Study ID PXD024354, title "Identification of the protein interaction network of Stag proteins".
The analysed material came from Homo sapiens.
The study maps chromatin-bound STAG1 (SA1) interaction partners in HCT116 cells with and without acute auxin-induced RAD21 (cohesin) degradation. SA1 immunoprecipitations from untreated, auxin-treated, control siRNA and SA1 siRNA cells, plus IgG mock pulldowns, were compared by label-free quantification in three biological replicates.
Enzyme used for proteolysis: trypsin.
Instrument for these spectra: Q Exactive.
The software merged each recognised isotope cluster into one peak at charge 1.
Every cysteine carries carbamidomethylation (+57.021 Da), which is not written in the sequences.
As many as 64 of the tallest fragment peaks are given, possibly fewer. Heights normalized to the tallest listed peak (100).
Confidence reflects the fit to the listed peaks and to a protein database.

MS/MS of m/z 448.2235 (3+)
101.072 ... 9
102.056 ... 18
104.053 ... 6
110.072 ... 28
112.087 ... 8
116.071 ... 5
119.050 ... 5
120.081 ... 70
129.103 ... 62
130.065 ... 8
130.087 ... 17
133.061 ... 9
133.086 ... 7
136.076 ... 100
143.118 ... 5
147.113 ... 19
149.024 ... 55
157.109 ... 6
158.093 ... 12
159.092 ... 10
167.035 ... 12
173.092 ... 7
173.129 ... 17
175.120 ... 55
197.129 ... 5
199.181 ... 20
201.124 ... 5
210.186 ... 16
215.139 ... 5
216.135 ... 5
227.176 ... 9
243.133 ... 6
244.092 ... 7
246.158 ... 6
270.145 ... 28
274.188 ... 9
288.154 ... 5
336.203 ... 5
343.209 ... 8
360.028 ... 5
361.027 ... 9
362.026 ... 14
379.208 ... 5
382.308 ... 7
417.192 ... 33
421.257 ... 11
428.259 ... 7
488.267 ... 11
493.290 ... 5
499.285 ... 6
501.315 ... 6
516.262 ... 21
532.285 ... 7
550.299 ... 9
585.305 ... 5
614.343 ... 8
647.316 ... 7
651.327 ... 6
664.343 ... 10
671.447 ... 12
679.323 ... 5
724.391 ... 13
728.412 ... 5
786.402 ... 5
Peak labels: 175.120 -> y(1), 274.188 -> y(2), 421.257 -> y(3), 550.299 -> y(4), 664.343 -> y(5), 288.154 -> b(2), 417.192 -> b(3), 516.262 -> b(4), 679.323 -> b(5), 157.109 -> y(1)-H2O, 158.093 -> y(1)-NH3, 532.285 -> y(4)-H2O, 647.316 -> y(5)-NH3, 488.267 -> a(4), 651.327 -> a(5), 102.056 -> immonium E, 104.053 -> immonium M, 112.087 -> immonium R-NH3, 120.081 -> immonium F, 136.076 -> immonium Y
Proposed peptide: RMEVYNEFVR [0.99]
Modified residues: none | Backbone bonds with an ion: 8 of 9 | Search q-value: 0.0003 | From protein: Probable ATP-dependent RNA helicase DDX10 (DDX10, Q13206) | Residues: 354-363 | Organism: Homo sapiens